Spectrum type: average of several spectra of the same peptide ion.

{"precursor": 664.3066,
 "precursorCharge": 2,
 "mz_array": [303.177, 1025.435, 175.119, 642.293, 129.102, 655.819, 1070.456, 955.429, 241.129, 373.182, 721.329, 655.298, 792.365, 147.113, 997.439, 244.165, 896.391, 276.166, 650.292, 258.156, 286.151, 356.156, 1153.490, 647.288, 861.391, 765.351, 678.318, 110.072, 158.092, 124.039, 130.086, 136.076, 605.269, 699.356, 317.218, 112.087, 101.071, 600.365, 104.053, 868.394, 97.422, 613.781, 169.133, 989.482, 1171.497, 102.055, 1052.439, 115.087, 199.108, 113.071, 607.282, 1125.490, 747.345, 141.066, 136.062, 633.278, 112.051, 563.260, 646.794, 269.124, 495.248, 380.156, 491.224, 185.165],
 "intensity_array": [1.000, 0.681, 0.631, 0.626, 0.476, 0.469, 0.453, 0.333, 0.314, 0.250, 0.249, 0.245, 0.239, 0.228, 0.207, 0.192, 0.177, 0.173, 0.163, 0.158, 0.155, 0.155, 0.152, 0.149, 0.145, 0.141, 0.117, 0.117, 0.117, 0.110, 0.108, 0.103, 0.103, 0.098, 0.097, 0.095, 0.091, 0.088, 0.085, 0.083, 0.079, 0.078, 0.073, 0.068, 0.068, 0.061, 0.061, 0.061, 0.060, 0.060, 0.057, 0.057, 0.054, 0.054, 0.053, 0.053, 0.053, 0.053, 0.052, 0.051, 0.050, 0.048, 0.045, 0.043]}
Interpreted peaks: y1+ (175.119) | y2+ (303.177) | y4+ (563.260) | y5+ (650.292) | y6+ (721.329) | y7+ (792.365) | y8+ (955.429) | y9+ (1070.456) | y10++ (613.781) | b2+ (258.156) | b3+ (373.182) | b5+ (607.282) | b6+ (678.318) | b7+ (765.351) | b8+ (896.391) | b9+ (1025.435) | b10+ (1153.490) | y1-NH3+ (158.092) | y2-NH3+ (286.151) | y9-H2O+ (1052.439) | y10-NH3++ (605.269) | b2-NH3+ (241.129) | b3-NH3+ (356.156) | b7-H2O+ (747.345) | a8+ (868.394) | a9+ (997.439) | a10+ (1125.490) | precursor-H2O++ (655.298) | immonium Q (101.071) | immonium E (102.055) | immonium M (104.053) | immonium R-NH3 (112.087) | immonium Y (136.076)
Best hit: TRDYAASMEQR, high, 99%
PTMs: none
Formula: C53H86N18O20S
Theoretical neutral mass: 1326.5986 Da
Share of listed intensity explained: 63%
Backbone bonds with an ion: 10 of 10
Protein match: Cell division protein ZapA (zapA, P0ADS2)
Location: 72-82
Residues the ladder does not order: none

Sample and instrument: Derived from Escherichia coli. Fragmentation method: HCD.